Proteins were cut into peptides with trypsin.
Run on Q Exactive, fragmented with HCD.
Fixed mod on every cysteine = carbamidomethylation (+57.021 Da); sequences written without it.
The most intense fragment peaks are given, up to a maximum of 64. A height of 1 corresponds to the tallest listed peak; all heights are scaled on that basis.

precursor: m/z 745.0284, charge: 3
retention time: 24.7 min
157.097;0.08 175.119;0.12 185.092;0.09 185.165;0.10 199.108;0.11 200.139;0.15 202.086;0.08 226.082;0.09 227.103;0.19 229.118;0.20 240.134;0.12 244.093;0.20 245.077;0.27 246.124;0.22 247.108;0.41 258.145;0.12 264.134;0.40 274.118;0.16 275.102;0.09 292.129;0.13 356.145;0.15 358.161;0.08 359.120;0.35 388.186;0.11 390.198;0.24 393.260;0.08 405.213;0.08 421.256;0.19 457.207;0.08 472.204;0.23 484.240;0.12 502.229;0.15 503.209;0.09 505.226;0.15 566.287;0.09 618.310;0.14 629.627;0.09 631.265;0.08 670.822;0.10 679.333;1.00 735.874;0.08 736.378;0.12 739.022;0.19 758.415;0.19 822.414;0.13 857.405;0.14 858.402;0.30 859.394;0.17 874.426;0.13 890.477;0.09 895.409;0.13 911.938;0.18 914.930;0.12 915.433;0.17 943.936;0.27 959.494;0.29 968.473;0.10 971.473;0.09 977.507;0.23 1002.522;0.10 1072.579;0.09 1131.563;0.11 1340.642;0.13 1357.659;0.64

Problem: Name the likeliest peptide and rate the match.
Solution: QYLDENIPEEKQQLDNEK 99%

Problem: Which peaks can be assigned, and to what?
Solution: 199.108 int. PE-CO | 226.082 int. EN-H2O | 227.103 int. PE | 229.118 int. LD | 244.093 int. EN | 245.077 int. DE | 258.145 y2-H2O | 264.134 a2 | 274.118 b2-H2O | 275.102 b2-NH3 | 292.129 b2 | 356.145 int. PEE | 358.161 int. LDE | 359.120 int. DEN | 388.186 b3-NH3 | 390.198 y3 | 405.213 b3 | 472.204 int. LDEN | 484.240 int. PEEK | 502.229 b4-H2O | 503.209 b4-NH3 | 505.226 y4 | 566.287 y9 2+ | 618.310 y5 | 670.822 y11-NH3 2+ | 679.333 y11 2+ | 735.874 y12 2+ | 736.378 y12 2+ 13C | 739.022 prec-H2O 3+ | 858.402 b7-H2O | 874.426 y7 | 914.930 y15 2+ | 915.433 y15 2+ 13C | 971.473 y16 2+ | 1002.522 y8 | 1131.563 y9 | 1340.642 y11-NH3 | 1357.659 y11

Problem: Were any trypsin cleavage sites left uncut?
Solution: After K11; 1 in total.

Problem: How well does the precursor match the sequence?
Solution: The m/z should be 745.0255 in theory, so the error is +3.9 ppm.